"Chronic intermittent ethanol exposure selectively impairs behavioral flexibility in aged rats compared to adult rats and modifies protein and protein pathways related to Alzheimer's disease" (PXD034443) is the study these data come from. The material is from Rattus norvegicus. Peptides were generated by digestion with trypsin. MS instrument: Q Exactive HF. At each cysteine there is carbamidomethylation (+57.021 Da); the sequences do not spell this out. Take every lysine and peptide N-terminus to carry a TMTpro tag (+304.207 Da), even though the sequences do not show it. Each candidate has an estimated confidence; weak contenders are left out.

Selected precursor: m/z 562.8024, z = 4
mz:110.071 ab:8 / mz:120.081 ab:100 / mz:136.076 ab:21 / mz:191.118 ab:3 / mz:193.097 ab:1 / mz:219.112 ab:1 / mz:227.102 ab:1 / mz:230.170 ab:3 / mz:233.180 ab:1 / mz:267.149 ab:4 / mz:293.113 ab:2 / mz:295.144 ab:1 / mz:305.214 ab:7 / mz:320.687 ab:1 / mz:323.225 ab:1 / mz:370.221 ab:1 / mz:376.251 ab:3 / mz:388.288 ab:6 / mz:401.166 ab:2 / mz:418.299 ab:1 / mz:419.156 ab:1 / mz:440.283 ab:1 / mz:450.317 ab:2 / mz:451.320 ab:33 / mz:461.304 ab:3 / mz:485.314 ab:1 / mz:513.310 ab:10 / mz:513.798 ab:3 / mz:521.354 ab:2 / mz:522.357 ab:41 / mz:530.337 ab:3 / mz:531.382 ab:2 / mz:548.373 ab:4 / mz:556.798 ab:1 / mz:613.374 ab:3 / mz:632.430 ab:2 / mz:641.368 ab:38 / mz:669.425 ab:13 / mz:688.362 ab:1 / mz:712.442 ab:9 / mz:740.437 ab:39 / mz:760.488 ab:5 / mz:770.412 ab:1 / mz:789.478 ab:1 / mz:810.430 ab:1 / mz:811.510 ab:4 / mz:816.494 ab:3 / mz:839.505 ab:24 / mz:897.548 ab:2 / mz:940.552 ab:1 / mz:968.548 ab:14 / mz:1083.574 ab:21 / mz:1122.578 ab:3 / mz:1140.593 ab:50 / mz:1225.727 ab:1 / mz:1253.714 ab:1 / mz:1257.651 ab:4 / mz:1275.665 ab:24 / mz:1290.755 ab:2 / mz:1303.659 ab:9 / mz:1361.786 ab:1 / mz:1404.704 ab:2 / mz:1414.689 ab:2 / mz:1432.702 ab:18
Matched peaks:
451.320	y1 +K
522.357	y2 +A
669.425	y3 +F
816.494	y4 +F
376.251	b1 +A
513.310	b2 +H
641.368	b3 +Q
740.437	b4 +V
839.505	b5 +V
968.548	b6 +E
1083.574	b7 +D
1140.593	b8 +G
1303.659	b9 +Y
1432.702	b10 +E
1122.578	b8-H2O
1414.689	b10-H2O
485.314	a2
613.374	a3
712.442	a4
811.510	a5
940.552	a6
1275.665	a9
1404.704	a10
191.118	int(FA-CO)
219.112	int(FA)
267.149	int(FF-CO)
293.113	int(YE)
295.144	int(FF)
401.166	int(VEDG)
110.071	immonium H
120.081	immonium F
136.076	immonium Y
305.214	tag ion
Top hit: AHQVVEDGYEFFAK
Confidence: firm, 99%
Modified residues: only the fixed ones; Formula: C92[13C]14H156N20[15N]4O29; Precursor error: -0.7 ppm; Explained intensity: 89%; Bond coverage: 13 of 13; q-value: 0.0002; Measured neutral mass: 2247.180 Da